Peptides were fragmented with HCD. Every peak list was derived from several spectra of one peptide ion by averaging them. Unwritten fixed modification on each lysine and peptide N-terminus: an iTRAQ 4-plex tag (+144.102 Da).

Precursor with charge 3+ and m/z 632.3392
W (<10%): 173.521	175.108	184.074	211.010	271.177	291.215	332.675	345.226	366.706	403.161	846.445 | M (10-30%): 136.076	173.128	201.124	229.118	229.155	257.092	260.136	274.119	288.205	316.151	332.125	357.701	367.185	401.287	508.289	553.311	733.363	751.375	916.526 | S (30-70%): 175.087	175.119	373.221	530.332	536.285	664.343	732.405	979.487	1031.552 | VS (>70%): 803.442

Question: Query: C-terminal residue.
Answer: Arginine, R.

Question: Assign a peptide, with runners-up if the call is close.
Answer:
1. DIYQSLDIAW[Oxidation]ELLR 0.99

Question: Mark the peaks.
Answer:
136.076  immonium Y
173.128  SL-28 internal
175.119  y1
201.124  SL internal
229.118  LD internal
260.136  b1
271.177  y2-17
274.119  AW[Oxidation] internal
288.205  y2
316.151  SLD internal
332.125  W[Oxidation]E internal
345.226  a2
357.701  y5-18^2
366.706  y5^2
373.221  b2
401.287  y3
403.161  AW[Oxidation]E internal
508.289  a3
530.332  y4
536.285  b3
664.343  b4
732.405  y5
733.363  b5-18
751.375  b5
803.442  y6
846.445  b6-18
916.526  y7
979.487  b7
1031.552  y8

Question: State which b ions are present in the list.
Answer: b1, b2, b3, b4, b5 and b7.